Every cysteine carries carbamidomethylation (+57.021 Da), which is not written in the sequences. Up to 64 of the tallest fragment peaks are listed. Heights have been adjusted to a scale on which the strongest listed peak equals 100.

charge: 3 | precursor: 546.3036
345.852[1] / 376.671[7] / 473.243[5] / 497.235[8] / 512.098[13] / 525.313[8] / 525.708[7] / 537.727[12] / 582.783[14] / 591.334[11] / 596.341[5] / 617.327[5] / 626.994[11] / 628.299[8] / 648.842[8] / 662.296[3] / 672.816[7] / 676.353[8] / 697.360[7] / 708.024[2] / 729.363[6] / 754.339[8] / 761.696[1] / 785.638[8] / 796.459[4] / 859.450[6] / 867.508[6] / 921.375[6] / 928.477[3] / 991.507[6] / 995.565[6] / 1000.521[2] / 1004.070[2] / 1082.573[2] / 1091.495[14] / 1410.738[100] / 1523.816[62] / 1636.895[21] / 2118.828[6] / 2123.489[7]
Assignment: ILNDVSQAK[+72.0211]AQHLK 75%
Assignments: y4 (525.313), y10++ (591.334), y5 (596.341), y11++ (648.842), y12-NH3++ (697.360), y6 (796.459), y7 (867.508), y8 (995.565), y12 (1410.738), y13 (1523.816), precursor (1636.895)

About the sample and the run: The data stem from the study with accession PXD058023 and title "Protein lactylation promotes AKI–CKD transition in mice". Taxonomy: Mus musculus. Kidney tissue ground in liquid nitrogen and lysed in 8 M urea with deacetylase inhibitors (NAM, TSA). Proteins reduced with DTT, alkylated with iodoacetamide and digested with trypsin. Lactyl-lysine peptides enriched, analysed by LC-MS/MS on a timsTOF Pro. The sample: material: kidney. Digested with trypsin. MS used: timsTOF Pro. Note that fragments of known charge are reported as if singly charged.